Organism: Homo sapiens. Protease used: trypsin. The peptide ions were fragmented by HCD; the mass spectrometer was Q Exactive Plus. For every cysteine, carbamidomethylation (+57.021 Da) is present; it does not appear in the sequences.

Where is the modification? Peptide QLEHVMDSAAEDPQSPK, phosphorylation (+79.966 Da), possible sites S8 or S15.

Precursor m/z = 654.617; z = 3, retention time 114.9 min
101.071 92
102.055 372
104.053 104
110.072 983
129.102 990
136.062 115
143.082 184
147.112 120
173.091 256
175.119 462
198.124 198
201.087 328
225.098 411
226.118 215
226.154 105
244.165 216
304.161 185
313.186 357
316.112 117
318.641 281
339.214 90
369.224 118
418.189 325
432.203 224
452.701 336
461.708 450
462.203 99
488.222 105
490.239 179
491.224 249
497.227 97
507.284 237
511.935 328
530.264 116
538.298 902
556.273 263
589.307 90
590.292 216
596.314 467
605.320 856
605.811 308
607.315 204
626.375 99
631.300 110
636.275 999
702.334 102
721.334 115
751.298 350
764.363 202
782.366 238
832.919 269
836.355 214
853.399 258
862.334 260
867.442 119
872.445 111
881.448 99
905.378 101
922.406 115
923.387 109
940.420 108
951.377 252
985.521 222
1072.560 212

The ions y5++ at 318.641, y5 at 636.275 and y6 at 751.298 fit S15 and not S8. Site assignment: S15 (QLEHVMDSAAEDPQS[+79.9663]PK).

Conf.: confident
Identified fragments: 636.275 (y5) | 129.102 (y1-H2O) | 110.072 (imm(H)) | 538.298 (y5-H3PO4) | 461.708 (b8-H2O++) | 102.055 (imm(E)) | 313.186 (y3-H3PO4) | 751.298 (y6) | 201.087 (int AE) | 418.189 (b7-H2O++) | 318.641 (y5++) | 862.334 (y7-H2O) | 853.399 (b7) | 173.091 (int AE-CO) | 951.377 (y8) | 491.224 (b4-NH3) | 782.366 (y7-H3PO4) | 590.292 (b5-NH3) | 244.165 (y2) | 226.118 (int PQ) | 836.355 (b7-NH3) | 607.315 (b5) | 198.124 (int PQ-CO) | 304.161 (b5++) | 143.082 (int AA) | 490.239 (b4-H2O) | 147.112 (y1) | 316.112 (int AED) | 922.406 (b8-H2O) | 721.334 (b6-NH3) | 923.387 (b8-NH3) | 940.420 (b8) | 226.154 (y2-H2O) | 104.053 (imm(M)) | 462.203 (b8-NH3++) | 497.227 (b9-H2O++) | 101.071 (a1) | 589.307 (b5-H2O)